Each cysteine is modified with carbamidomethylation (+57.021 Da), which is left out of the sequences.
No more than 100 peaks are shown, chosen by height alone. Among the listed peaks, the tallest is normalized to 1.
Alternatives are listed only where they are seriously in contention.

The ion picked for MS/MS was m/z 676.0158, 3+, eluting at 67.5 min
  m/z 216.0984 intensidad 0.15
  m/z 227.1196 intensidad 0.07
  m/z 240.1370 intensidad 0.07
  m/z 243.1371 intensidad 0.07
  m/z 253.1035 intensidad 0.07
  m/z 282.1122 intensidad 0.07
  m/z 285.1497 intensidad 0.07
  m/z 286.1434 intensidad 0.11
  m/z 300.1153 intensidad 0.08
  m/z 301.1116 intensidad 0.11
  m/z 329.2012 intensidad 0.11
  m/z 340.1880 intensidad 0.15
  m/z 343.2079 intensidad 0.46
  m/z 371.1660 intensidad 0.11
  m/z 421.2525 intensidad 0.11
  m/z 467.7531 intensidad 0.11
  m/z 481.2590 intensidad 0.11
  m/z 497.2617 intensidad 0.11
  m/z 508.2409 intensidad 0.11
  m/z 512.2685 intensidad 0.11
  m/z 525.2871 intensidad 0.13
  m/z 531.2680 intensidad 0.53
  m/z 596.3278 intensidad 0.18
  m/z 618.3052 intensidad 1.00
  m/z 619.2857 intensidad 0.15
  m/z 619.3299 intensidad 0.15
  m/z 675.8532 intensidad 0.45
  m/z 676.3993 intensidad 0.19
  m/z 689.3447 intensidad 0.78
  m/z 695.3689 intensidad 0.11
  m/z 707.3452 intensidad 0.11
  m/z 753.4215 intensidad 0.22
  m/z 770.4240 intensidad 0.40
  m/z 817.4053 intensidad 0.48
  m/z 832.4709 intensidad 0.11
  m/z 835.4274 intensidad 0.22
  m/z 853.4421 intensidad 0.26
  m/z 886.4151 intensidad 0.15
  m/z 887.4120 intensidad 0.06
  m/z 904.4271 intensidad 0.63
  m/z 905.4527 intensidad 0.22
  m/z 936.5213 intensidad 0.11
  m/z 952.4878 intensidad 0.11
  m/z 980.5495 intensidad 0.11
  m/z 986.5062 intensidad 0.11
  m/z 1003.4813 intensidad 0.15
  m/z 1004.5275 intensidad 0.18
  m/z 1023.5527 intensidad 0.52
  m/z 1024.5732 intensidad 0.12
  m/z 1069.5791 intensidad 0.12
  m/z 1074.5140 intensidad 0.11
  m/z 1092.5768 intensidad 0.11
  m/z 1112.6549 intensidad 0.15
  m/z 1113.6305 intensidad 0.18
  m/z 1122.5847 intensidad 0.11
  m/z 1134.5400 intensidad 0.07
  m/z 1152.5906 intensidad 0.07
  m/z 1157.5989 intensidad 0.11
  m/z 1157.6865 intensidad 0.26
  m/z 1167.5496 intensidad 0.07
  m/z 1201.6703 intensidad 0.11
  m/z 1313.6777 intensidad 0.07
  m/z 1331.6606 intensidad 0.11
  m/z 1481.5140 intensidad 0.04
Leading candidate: AQGPLEVASVAVSQASGMPAR
Reliability: probable, 90%
PTMs: none | Molecular formula: C85H144N26O29S | Calculated monoisotopic mass: 2025.0313 Da | Mass error: -2.8 ppm | Explained intensity: 51% | Bond coverage: 10 of 20 | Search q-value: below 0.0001 | Precursor neutral mass: 2025.026 Da | Residues whose order the peaks leave open: A1-V7, A8-S9, G17-M18, P19-R21
Matched peaks:
216.0984  internal-SQ
340.1880  internal-PLE
343.2079  y3
531.2680  y5
618.3052  y6
689.3447  y7
695.3689  b7
817.4053  y8
835.4274  b9-H2O
853.4421  b9
886.4151  y9-H2O
887.4120  y9-H2O isotope
904.4271  y9
905.4527  y19-NH3^2
1003.4813  y10
1023.5527  b11
1074.5140  y11
1313.6777  y14-H2O
1331.6606  y14

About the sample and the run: The material is from Oncorhynchus mykiss. Digested with trypsin. Acquired on TripleTOF 5600.